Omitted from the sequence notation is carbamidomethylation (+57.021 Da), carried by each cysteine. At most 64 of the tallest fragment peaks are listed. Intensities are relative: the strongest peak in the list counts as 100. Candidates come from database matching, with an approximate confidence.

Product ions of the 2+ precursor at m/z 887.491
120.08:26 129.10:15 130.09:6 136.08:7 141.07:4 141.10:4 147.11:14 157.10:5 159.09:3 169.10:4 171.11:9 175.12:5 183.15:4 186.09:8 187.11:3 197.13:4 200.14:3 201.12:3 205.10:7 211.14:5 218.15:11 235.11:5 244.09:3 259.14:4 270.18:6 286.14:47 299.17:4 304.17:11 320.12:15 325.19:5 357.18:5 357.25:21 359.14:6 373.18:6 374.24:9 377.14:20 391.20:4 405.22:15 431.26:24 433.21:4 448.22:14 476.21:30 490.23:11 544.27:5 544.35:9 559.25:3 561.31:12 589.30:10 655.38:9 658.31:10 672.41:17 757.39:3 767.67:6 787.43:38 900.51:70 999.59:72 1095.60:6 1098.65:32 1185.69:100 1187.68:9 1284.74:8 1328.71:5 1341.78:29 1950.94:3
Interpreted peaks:
m/z 120.08: imm. F
m/z 129.10: y1-H2O
m/z 130.09: y1-NH3
m/z 147.11: y1
m/z 157.10: int(GV)
m/z 169.10: int(VS-H2O)
m/z 171.11: b2
m/z 187.11: int(VS)
m/z 200.14: y2-H2O
m/z 201.12: y2-NH3
m/z 205.10: int(FG)
m/z 218.15: y2
m/z 244.09: int(DQ)
m/z 286.14: b3
m/z 299.17: int(QLG)
m/z 304.17: int(FGV)
m/z 320.12: int(GDF)
m/z 357.18: int(LDQ)
m/z 374.24: y4
m/z 377.14: int(GDFG)
m/z 391.20: int(FGVS)
m/z 405.22: a4
m/z 431.26: y5
m/z 433.21: b4
m/z 490.23: b5
m/z 544.35: y6
m/z 561.31: a6
m/z 589.30: b6
m/z 655.38: y7-NH3
m/z 658.31: b7-H2O
m/z 672.41: y7
m/z 757.39: b8-H2O
m/z 787.43: y8
m/z 900.51: y9
m/z 999.59: y10
m/z 1098.65: y11
m/z 1185.69: y12
m/z 1341.78: y14
Candidates:
1. IGDFGVSVVLDQLGGVAK [0.99]
Mods: none; Bonds covered: 15 of 17; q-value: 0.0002; Source protein: non-specific serine/threonine protein kinase (25N14.205, Q586J4); Position in protein: 168-185; Species: Trypanosoma brucei; Neutral mass: 1772.967 Da; Order not fixed by the main ion series: I1-G2, G15-V16

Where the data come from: Sample source (organism): Trypanosoma brucei. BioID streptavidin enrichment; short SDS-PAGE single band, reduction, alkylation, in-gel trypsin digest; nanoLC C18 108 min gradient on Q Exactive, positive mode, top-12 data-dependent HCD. Experimental condition: material: cells; time: bloodstream form. Protein cleavage by trypsin. Spectra from Q Exactive. The software merged each recognised isotope cluster into one peak at charge 1.